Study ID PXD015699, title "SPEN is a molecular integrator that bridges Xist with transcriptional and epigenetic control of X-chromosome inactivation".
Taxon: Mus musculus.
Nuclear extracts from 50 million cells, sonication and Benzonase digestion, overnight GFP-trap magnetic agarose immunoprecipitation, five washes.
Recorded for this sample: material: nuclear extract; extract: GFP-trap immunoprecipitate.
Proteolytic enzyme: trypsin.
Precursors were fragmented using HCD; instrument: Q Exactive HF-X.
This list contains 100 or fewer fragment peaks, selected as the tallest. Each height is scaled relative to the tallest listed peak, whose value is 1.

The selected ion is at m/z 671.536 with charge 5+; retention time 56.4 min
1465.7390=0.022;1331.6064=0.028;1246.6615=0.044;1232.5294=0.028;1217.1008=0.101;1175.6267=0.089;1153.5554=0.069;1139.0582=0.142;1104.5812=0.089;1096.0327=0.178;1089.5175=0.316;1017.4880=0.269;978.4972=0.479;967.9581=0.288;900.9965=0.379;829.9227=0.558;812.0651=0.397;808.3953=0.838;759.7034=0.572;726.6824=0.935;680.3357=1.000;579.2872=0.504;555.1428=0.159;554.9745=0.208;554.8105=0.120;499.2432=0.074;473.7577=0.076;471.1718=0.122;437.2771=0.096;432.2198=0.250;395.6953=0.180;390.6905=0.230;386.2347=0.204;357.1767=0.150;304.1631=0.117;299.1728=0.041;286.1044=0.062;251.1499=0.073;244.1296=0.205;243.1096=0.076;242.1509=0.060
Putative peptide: KDPQGLGLHFYKHGEPEEDVVGLQTFQER, 0.90
PTMs: none; Chemical formula: C150H225N41O47; Monoisotopic mass: 3352.6477 Da; Matched intensity: 64%; From protein: Nuclear pore complex protein Nup155 (Nup155, Q99P88); Protein positions: 940-968; Taxon: Mus musculus
Fragment ions: 304.16 is y2; 432.22 is y3; 579.29 is y4; 680.34 is y5; 808.40 is y6; 978.50 is y8; 244.13 is b2; 473.76 is b9++; 1089.52 is b19++; 726.68 is b19+++; 1139.06 is b20++; 759.70 is b20+++; 1217.10 is b22++; 1017.49 is b27+++; 395.70 is y6-H2O++; 242.15 is int LQ; 251.15 is int LH; 299.17 is int QGL; 471.17 is int PEED